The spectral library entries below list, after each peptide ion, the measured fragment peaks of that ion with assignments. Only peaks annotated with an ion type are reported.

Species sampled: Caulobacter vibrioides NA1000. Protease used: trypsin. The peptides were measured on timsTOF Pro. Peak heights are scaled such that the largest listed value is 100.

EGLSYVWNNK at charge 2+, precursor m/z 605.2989
282.141 17 b3-H2O
369.181 9 b4-H2O
375.194 21 y3
544.260 14 y4-NH3
649.328 9 b6
660.346 100 y5
817.400 13 b7-H2O
823.405 26 y6
910.442 41 y7
1023.513 13 y8
How sure: 99%

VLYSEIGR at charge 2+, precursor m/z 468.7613
213.160 5 b2
328.196 1 y3-NH3
345.225 6 y3
362.133 3 YSE-H2O internal
380.145 1 YSE internal
474.266 29 y4
543.290 3 y5-H2O
561.298 48 y5
724.361 100 y6
837.446 17 y7
How sure: 99%

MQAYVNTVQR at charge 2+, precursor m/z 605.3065
243.082 12 b2-NH3
260.106 20 b2
331.146 4 b3
363.164 6 QAY internal
402.248 8 y3
414.234 3 VNTV internal
462.237 3 QAYV internal
466.215 7 a4
475.751 4 y8++
478.233 4 YVNT internal
485.290 3 y4-H2O
494.204 16 b4
503.296 4 y4
596.782 10 precursor-NH3++
617.334 56 y5
716.405 43 y6
879.469 46 y7
950.505 100 y8
1060.554 43 y9-H2O
1061.530 4 y9-NH3
1078.561 23 y9
How sure: 99%

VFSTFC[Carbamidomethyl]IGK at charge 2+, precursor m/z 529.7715
219.148 9 a2
316.164 4 b3-H2O
317.215 7 y3
336.155 6 FST internal
421.185 3 FC[Carbamidomethyl]I internal
496.186 5 STFC[Carbamidomethyl] internal
624.315 10 y5
725.362 11 y6
812.395 100 y7
959.464 37 y8
How sure: 99%

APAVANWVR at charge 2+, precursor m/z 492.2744
456.752 24 y8++
460.262 5 y3
507.257 6 b6-NH3
556.298 7 y4-H2O
645.345 100 y5
744.413 42 y6
815.452 100 y7
How sure: 99%